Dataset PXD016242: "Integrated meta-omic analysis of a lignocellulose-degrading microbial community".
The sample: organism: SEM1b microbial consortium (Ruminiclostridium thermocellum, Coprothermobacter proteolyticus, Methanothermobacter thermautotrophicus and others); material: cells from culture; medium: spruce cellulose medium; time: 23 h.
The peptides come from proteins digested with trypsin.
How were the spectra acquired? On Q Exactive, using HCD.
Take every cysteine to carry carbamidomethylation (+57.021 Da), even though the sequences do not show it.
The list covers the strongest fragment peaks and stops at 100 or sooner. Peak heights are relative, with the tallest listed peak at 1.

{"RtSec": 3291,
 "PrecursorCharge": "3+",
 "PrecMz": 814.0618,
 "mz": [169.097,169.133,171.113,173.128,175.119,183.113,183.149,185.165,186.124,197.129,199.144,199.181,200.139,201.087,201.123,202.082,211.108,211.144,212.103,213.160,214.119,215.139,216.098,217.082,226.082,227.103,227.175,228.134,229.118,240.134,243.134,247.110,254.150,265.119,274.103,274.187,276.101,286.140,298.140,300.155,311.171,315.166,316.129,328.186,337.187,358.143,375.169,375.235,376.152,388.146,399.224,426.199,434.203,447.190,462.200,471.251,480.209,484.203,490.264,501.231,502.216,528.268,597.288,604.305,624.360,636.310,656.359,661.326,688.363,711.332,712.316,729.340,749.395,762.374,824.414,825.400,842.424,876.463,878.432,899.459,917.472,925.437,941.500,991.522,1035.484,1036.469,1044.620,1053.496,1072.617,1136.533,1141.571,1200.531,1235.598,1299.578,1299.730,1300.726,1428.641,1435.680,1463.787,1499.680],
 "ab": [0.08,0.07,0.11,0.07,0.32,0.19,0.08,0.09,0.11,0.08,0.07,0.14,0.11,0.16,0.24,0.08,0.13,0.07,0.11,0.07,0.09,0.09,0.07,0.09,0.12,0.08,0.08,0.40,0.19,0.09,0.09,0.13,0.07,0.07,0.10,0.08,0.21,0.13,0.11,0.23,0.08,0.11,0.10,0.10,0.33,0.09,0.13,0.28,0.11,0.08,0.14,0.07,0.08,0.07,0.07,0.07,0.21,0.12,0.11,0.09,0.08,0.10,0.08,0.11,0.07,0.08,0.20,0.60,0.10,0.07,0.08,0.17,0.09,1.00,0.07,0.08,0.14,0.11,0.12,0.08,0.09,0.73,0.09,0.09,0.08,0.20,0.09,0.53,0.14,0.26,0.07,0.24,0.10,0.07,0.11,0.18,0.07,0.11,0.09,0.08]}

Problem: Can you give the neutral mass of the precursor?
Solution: That works out to 2439.164 Da: (m/z − 1.00728) × 3.

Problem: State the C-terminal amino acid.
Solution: Arginine, written R.

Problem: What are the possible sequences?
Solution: INSEGIDIVAEVM[Oxidation]QYTGNDTVR (99%)

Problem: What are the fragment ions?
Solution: {"171.113": "int(GI)", "173.128": "int(TV-CO)", "175.119": "y1", "183.113": "int(TV-H2O)", "185.165": "int(IV-CO)", "200.139": "a2", "201.087": "int(AE)", "201.123": "int(TV)", "202.082": "int(NS)", "211.108": "b2-NH3", "213.160": "int(IV)", "217.082": "int(SE)", "228.134": "b2", "229.118": "int(ID)", "247.110": "int(VM[Oxidation])", "265.119": "int(YT)", "274.103": "int(SEG)", "274.187": "y2", "276.101": "int(M[Oxidation]Q)", "286.140": "int(GID)", "298.140": "b3-NH3", "300.155": "int(EGI)", "315.166": "b3", "328.186": "int(DIV)", "358.143": "int(EVM[Oxidation]-H2O)", "375.169": "int(VM[Oxidation]Q)", "375.235": "y3", "376.152": "int(EVM[Oxidation])", "388.146": "int(NSEG)", "399.224": "int(GIDI)", "426.199": "b4-H2O", "447.190": "int(AEVM[Oxidation])", "484.203": "b5-NH3", "490.264": "y4", "501.231": "b5", "597.288": "b6-NH3", "604.305": "y5", "661.326": "y6", "711.332": "b7-H2O", "712.316": "b7-NH3", "729.340": "b7", "762.374": "y7", "824.414": "b8-H2O", "825.400": "b8-NH3", "842.424": "b8", "925.437": "y8", "941.500": "b9", "1035.484": "y9-H2O", "1036.469": "y9-NH3", "1053.496": "y9", "1136.533": "y10-CH4SO", "1141.571": "b11", "1200.531": "y10", "1235.598": "y11-CH4SO", "1428.641": "y12", "1435.680": "y13-CH4SO", "1499.680": "y13"}

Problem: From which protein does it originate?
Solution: ATP synthase subunit beta (atpD, A3DIM9, Acetivibrio thermocellus), residues 35 to 56.